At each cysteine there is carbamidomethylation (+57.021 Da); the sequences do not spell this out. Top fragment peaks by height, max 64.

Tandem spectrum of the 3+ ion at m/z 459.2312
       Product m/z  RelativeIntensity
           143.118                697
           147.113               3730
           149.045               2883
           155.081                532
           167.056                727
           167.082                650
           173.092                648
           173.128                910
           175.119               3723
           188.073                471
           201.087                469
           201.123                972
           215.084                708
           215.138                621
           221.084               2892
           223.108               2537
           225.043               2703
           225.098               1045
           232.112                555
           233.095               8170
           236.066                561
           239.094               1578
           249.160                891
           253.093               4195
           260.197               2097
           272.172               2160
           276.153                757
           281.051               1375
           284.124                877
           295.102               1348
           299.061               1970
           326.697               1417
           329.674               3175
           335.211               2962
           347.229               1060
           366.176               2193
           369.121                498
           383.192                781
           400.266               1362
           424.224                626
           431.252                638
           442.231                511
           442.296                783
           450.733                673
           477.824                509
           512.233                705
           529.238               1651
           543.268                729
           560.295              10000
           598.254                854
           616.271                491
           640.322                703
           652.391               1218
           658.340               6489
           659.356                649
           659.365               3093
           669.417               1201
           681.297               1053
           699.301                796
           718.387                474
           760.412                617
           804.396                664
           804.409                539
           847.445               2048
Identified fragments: y1 +R at 175.119 | y2 +P at 272.172 | y3 +K at 400.266 | y4 +C at 560.295 | y5 +V at 659.365 | y6 +T at 760.412 | y7 +S at 847.445 | y7^2+ at 424.224 | b2 +DH at 253.093 | b3 +L at 366.176 | b4 +Y at 529.238 | b5 +S at 616.271 | y4-NH3 at 543.268 | a2 at 225.098
First choice: DHLYSTVCKPR (almost certain, 99%)
Formula: C59H94N18O18S
Calculated monoisotopic mass: 1374.6714 Da
Precursor mass error: +0.3 ppm
Intensity explained: 32%
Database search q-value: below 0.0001
From protein: Transforming growth factor beta-1-induced transcript 1 protein (TGFB1I1, O43294)
Neutral mass: 1374.672 Da
Order not shown by the fragments: D1-H2

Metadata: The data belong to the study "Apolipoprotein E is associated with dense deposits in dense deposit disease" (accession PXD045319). Species of origin: Homo sapiens. Conditions of this sample: material: laser-microdissected glomeruli (FFPE kidney biopsy); clinical group: C3 glomerulonephritis. Protease: trypsin.